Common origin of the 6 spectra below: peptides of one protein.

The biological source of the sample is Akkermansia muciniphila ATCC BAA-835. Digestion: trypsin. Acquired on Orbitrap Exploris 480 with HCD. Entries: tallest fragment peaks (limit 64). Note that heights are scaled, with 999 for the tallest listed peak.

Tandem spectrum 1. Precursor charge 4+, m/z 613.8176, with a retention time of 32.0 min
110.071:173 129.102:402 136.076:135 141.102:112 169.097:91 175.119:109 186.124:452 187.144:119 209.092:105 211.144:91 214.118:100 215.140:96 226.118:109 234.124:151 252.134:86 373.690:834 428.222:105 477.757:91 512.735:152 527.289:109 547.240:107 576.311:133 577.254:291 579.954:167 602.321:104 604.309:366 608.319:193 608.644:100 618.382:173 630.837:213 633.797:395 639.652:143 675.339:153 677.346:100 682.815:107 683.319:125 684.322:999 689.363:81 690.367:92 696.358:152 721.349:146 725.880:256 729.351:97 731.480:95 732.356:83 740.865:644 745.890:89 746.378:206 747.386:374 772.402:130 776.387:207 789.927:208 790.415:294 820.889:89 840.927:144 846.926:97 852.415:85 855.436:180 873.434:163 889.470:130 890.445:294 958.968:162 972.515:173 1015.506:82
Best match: NKFDVPATVLTIEYDPNRTCR [probable, 90%]
Fragment ions: immonium Y 136.076 | PA-CO internal 141.102 | PA internal 169.097 | y1 175.119 | LT-CO internal 187.144 | LT internal 215.140 | b2-NH3 226.118 | y6^2 373.690 | b8-H2O^2 428.222 | b9-H2O^2 477.757 | y8^2 512.735 | a5 576.311 | y9^2 577.254 | b5 604.309 | y10^2 633.797 | y11^2 684.322 | y6-NH3 729.351 | y12-NH3^2 732.356 | y12^2 740.865 | y6 746.378 | b7 772.402 | y14^2 840.927 | b8-H2O 855.436 | b9 972.515
Probable co-eluting peptide: NFKAEVYVLTKEEGGR (3+, m/z 613.99): y6 675.339 | b6 689.363 | y7 776.387 | y8 889.470

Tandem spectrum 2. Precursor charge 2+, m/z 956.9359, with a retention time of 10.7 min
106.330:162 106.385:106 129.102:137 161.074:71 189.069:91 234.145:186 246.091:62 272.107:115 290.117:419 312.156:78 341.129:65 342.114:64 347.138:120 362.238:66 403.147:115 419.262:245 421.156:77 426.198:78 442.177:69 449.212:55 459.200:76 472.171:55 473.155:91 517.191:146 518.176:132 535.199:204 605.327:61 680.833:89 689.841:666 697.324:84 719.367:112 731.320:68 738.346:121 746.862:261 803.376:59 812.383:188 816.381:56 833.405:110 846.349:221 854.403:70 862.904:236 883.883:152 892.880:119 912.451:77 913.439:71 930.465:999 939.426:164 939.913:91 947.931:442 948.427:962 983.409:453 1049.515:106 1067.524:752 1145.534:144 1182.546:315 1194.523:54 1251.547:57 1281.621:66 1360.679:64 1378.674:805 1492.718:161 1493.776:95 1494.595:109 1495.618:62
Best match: GMTMNPVDHPNGGGEGKSK [secure, 99%]
Fragment ions: y1-H2O 129.102 | a2 161.074 | b2 189.069 | y2 234.145 | MN internal 246.091 | b3-H2O 272.107 | b3 290.117 | PVD internal 312.156 | TMN internal 347.138 | y3 362.238 | b4-H2O 403.147 | y4 419.262 | b4 421.156 | NPVD internal 426.198 | PVDH internal 449.212 | b5-H2O 517.191 | b5-NH3 518.176 | b5 535.199 | y6 605.327 | y14-H2O^2 680.833 | y14^2 689.841 | y8 719.367 | b7 731.320 | y15-NH3^2 738.346 | y15^2 746.862 | y16-H2O^2 803.376 | y16^2 812.383 | y9-NH3 816.381 | y9 833.405 | b8 846.349 | y17-NH3^2 854.403 | y17^2 862.904 | b18^2 883.883 | y10-H2O 912.451 | y10-NH3 913.439 | y10 930.465 | prec-H2O^2 947.931 | prec-NH3^2 948.427 | b9 983.409 | y11-H2O 1049.515 | y11 1067.524 | y12 1182.546 | y13 1281.621 | y14 1378.674 | y15 1492.718 | b15 1494.595

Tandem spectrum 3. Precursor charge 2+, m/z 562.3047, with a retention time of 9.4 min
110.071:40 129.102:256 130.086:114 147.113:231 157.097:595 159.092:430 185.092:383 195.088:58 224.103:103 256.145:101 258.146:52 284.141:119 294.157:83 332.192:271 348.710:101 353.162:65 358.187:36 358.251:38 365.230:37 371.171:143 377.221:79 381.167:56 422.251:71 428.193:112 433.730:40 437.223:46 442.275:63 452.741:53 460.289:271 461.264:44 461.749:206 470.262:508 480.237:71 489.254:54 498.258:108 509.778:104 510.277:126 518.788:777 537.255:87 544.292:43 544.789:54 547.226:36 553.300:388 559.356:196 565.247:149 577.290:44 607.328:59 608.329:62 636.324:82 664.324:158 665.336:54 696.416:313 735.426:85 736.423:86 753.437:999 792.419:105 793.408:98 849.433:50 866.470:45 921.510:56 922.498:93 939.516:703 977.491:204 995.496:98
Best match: SPWGHVKGQK [secure, 99%]
Fragment ions: immonium H 110.071 | y1-H2O 129.102 | y1-NH3 130.086 | y1 147.113 | a2 157.097 | immonium W 159.092 | b2 185.092 | GH internal 195.088 | PW-CO internal 256.145 | y2-NH3 258.146 | PW internal 284.141 | GHV internal 294.157 | y3 332.192 | y6^2 348.710 | b3-H2O 353.162 | HVK internal 365.230 | b3 371.171 | y7^2 377.221 | WGH internal 381.167 | GHVK internal 422.251 | b4 428.193 | y4-H2O 442.275 | y4 460.289 | y8-NH3^2 461.749 | y8^2 470.262 | WGHV internal 480.237 | b9^2 489.254 | y9-NH3^2 510.277 | y9^2 518.788 | a5 537.255 | prec-H2O^2 553.300 | y5 559.356 | b5 565.247 | PWGHV internal 577.290 | a6 636.324 | b6 664.324 | y6 696.416 | y7 753.437 | b7 792.419 | b8 849.433 | y8-NH3 922.498 | y8 939.516 | b9 977.491

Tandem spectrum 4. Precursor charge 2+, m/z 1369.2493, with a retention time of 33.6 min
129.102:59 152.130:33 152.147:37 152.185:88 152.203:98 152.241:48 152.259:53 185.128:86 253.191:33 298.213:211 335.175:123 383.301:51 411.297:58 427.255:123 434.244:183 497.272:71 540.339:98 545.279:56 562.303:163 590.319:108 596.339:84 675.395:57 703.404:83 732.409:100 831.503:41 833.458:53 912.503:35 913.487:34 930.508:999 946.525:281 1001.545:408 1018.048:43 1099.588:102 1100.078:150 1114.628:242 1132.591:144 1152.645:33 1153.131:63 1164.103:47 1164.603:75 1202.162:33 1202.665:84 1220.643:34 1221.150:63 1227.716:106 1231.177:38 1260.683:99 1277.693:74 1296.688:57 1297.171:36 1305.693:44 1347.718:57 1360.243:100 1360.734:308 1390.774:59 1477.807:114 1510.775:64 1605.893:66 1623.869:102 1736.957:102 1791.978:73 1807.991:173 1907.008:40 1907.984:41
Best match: IALIEYKDGEKSYILAPTGLQVGMK [secure, 99%]
Fragment ions: y1-H2O 129.102 | b2 185.128 | b3 298.213 | y3 335.175 | a4 383.301 | b4 411.297 | ALIE internal 427.255 | y4 434.244 | PTGLQ internal 497.272 | b5 540.339 | y5-NH3 545.279 | y5 562.303 | PTGLQV internal 596.339 | y6 675.395 | b6 703.404 | y7 732.409 | b7 831.503 | y8 833.458 | y9-H2O 912.503 | y9-NH3 913.487 | y9 930.508 | b8 946.525 | y10 1001.545 | y19^2 1018.048 | y20^2 1099.588 | y11 1114.628 | b10 1132.591 | y21^2 1164.103 | y21^2+i 1164.603 | b22^2 1202.162 | b22^2+i 1202.665 | y22^2 1220.643 | y22^2+i 1221.150 | y12 1227.716 | b11 1260.683 | b12 1347.718 | prec-H2O^2 1360.243 | prec-NH3^2 1360.734 | y13 1390.774 | y14 1477.807 | b13 1510.775 | y15 1605.893 | b14 1623.869 | b15 1736.957 | y17 1791.978 | b16 1807.991 | y18 1907.008

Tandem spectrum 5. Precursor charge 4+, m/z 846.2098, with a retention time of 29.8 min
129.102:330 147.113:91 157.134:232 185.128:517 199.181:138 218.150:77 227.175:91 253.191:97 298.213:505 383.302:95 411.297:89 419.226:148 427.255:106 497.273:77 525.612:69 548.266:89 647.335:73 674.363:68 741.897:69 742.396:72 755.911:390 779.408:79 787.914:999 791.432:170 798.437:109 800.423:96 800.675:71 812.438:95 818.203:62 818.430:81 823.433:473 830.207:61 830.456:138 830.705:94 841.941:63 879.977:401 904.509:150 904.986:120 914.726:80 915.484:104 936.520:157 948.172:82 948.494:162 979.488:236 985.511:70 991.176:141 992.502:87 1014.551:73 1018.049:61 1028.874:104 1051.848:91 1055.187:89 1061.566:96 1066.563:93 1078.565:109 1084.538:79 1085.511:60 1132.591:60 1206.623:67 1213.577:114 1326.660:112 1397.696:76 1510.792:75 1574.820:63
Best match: IALIEYKDGEKSYILAPTGLQVGM[Oxidation]KVESGQK [secure, 99%]
Fragment ions: y1-H2O 129.102 | y1 147.113 | a2 157.134 | b2 185.128 | LI-CO internal 199.181 | LI internal 227.175 | b3 298.213 | a4 383.302 | b4 411.297 | y4 419.226 | ALIE internal 427.255 | PTGLQ internal 497.273 | y15^3 525.612 | y5 548.266 | y6 647.335 | b12^2 674.363 | y15-CH4SO^2 755.911 | y15-NH3^2 779.408 | y15^2 787.914 | y16-CH4SO^2 791.432 | b14^2 812.438 | y16^2 823.433 | prec-CH4SO^4 830.207 | prec-CH4SO^4+i 830.456 | prec-CH4SO^4+2i 830.705 | prec-NH3^4 841.941 | y17^2 879.977 | y18^2 936.520 | y9 979.488 | y27^3 991.176 | y19^2 1018.049 | y28^3 1028.874 | y20^2 1061.566 | y29^3 1066.563 | y10 1078.565 | b10 1132.591 | y11 1206.623 | b13 1510.792 | y15 1574.820

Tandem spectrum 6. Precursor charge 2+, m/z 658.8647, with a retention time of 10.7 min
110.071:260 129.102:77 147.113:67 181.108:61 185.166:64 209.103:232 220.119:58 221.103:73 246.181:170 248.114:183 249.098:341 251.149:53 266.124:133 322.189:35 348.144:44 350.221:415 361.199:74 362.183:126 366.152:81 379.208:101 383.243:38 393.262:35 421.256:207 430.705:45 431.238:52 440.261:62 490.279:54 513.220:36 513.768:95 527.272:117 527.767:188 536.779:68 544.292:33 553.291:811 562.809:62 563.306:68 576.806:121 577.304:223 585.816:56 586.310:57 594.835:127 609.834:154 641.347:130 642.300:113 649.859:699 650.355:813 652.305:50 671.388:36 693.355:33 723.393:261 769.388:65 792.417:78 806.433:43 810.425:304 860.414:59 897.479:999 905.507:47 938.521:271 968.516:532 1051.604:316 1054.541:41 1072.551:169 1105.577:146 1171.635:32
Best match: QHLKSPWGHVK [secure, 99%]
Fragment ions: immonium H 110.071 | y1-H2O 129.102 | y1 147.113 | y2 246.181 | b2-H2O 248.114 | b2-NH3 249.098 | HL internal 251.149 | b2 266.124 | b3-H2O 361.199 | b3-NH3 362.183 | b3 379.208 | y3 383.243 | y4 440.261 | b4-NH3 490.279 | b9-H2O^2 527.272 | b9-NH3^2 527.767 | b10-H2O^2 576.806 | b5-NH3 577.304 | b10^2 585.816 | y10^2 594.835 | prec-H2O^2 649.859 | prec-NH3^2 650.355 | y6 723.393 | y7-H2O 792.417 | y7 810.425 | y8 938.521 | y9 1051.604 | y10-NH3 1171.635
Probable co-eluting peptide: VLHAPERPGDVK (2+, m/z 659.37): b3 350.221 | b4 421.256 | y8 897.479 | y9 968.516 | b10 1072.551 | y10 1105.577

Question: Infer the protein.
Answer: Large ribosomal subunit protein uL2 (rplB, B2UMT7).

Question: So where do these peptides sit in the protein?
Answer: NKFDVPATVLTIEYDPNRTCR (70-90), IALIEYKDGEKSYILAPTGLQVGMK (91-115), IALIEYKDGEKSYILAPTGLQVGMKVESGQK (91-121), GMTMNPVDHPNGGGEGKSK (222-240), QHLKSPWGHVK (246-256), SPWGHVKGQK (250-259).

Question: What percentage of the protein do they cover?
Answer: The sequence coverage is 85 of 278 residues, equal to 31%.